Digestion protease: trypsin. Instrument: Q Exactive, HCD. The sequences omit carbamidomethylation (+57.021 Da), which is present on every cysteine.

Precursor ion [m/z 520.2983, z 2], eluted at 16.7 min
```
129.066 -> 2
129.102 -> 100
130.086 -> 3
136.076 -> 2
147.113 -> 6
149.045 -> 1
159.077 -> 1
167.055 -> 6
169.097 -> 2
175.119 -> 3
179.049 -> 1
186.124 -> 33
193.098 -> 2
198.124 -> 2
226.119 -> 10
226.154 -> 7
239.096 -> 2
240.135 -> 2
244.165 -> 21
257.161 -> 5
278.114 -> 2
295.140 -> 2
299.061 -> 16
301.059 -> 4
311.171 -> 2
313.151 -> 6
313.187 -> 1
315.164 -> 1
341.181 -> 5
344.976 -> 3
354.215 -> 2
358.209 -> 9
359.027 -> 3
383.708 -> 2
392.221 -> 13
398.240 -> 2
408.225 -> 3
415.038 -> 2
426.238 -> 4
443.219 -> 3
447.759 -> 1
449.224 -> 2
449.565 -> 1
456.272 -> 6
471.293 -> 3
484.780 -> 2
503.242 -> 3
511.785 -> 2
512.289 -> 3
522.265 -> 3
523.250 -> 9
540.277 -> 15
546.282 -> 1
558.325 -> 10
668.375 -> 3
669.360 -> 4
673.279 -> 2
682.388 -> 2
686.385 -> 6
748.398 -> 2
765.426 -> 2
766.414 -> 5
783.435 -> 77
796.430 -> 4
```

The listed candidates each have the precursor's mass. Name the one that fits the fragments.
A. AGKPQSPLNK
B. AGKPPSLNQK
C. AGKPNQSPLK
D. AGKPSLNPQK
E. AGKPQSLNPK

Selected: E, AGKPQSLNPK.

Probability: 99%
Fragment annotation: y(1) +K (147.113), y(2) +P (244.165), y(3) +N (358.209), y(4) +L (471.293), y(5) +S (558.325), y(6) +Q (686.385), y(7) +P (783.435), y(7)^2 (392.221), y(8)^2 +K (456.272), y(9)^2 +G (484.780), b(2) +AG (129.066), b(3) +K (257.161), b(4) +P (354.215), b(7) +QSL (682.388), b(8) +N (796.430), y(1)-18 (129.102), y(1)-17 (130.086), y(2)-18 (226.154), y(3)-17 (341.181), y(6)-18 (668.375), y(6)-17 (669.360), y(7)-18 (765.426), y(7)-17 (766.414), y(7)-17^2 (383.708), y(8)-17^2 (447.759), b(3)-17 (240.135), p-17^2 (511.785), int GK (186.124), int PQ-28 (198.124), int PQ (226.119), int PQS-18 (295.140), int PQS (313.151), int SLN (315.164), int PQSLN (540.277), p-17^2 M+1 (512.289)